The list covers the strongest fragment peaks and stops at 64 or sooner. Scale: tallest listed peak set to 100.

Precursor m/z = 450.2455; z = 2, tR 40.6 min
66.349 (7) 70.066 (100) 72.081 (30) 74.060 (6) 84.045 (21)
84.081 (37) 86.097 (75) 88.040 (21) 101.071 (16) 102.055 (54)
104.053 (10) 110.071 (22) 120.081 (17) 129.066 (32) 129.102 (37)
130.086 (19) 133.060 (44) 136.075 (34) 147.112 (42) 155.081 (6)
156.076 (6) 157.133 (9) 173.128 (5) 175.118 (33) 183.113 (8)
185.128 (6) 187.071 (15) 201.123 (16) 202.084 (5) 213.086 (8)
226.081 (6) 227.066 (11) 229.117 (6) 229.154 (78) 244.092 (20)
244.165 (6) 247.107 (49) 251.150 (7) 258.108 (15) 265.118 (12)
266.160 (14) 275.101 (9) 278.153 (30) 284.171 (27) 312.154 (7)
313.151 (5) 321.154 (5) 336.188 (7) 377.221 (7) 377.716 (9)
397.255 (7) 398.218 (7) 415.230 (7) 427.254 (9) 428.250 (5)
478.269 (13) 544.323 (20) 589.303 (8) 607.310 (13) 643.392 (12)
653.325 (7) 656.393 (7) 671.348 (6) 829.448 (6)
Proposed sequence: unidentified

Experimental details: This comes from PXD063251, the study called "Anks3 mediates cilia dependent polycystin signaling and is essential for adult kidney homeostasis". Sample organism: Mus musculus. Conditions of this sample: strain: Pkd1 flox/flox; Pax8rtTA; TetOCre; material: primary kidney cell culture; extract: anti-Anks3 immunoprecipitate, 75 kDa gel band. The protease used was trypsin. Data acquired on Q Exactive Plus.